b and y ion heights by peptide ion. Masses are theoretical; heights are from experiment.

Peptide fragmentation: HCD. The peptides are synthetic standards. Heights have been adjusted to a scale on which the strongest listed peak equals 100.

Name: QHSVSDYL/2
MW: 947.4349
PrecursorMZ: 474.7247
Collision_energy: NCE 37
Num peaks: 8
132.102 100 y1
266.125 47 b2
295.165 16 y2
353.157 23 b3
452.225 6 b4
539.257 4 b5
654.284 15 b6
817.348 2 b7

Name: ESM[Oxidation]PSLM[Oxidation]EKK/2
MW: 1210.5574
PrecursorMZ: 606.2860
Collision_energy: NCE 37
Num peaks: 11
147.113 19 y1
217.082 8 b2
275.208 23 y2
364.117 9 b3
404.250 10 y3
424.731 30 y7++
498.249 7 y8++
551.286 17 y4
664.370 12 y5
751.402 19 y6
848.455 100 y7

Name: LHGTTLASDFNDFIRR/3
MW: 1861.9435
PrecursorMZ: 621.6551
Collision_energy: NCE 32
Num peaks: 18
175.119 9 y1
251.150 50 b2
296.190 10 y4++
308.172 6 b3
409.219 1 b4
484.259 27 y7++
510.267 2 b5
585.289 3 y9++
591.373 8 y4
620.807 6 y10++
623.351 1 b6
677.349 5 y11++
727.873 9 y12++
778.397 13 y13++
806.908 100 y14++
875.437 2 y15++
896.447 1 b9
967.511 2 y7

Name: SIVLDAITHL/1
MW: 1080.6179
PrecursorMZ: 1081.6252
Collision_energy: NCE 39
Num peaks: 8
201.123 100 b2
269.161 78 y2
300.192 64 b3
370.208 35 y3
483.293 8 y4
528.303 12 b5
554.330 6 y5
599.340 6 b6

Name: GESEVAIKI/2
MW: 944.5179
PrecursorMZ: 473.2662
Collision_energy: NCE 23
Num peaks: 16
132.102 26 y1
187.071 52 b2
260.197 54 y2
274.103 8 b3
373.281 11 y3
380.234 11 y7++
403.146 9 b4
407.719 6 b8++
444.318 24 y4
502.214 8 b5
543.386 27 y5
573.251 15 b6
672.429 14 y6
686.336 37 b7
759.461 100 y7
814.430 6 b8

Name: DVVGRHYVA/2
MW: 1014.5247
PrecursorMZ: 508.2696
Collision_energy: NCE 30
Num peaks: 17
189.123 14 y2
215.103 36 b2
314.171 3 b3
332.680 29 b6++
351.688 3 y6++
352.187 2 y3
401.222 38 y7++
414.212 100 b7++
450.756 12 y8++
463.746 42 b8++
489.246 2 y4
527.294 7 b5
645.347 3 y5
664.353 65 b6
702.368 49 y6
801.437 65 y7
827.416 26 b7

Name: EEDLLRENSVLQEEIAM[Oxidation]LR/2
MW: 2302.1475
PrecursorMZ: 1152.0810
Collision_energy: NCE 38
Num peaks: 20
175.119 100 y1
259.092 22 b2
288.203 35 y2
374.119 58 b3
487.203 27 b4
600.288 7 b5
649.833 9 b11++
756.389 25 b6
778.384 18 b13++
877.445 13 y7
885.431 16 b7
965.525 9 y16++
999.474 11 b8
1086.506 25 b9
1185.575 47 b10
1298.659 42 b11
1426.717 22 b12
1555.760 20 b13
1684.802 35 b14
1868.924 11 b16

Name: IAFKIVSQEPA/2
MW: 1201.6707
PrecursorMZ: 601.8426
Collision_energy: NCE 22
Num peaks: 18
185.128 6 b2
187.108 100 y2
316.150 7 y3
332.197 1 b3
444.209 3 y4
460.292 2 b4
508.792 5 b9++
509.782 2 y9++
531.241 10 y5
557.319 3 b10++
573.376 4 b5
672.444 22 b6
759.476 4 b7
871.488 3 y8
887.535 12 b8
1016.578 73 b9
1018.557 13 y9
1089.594 1 y10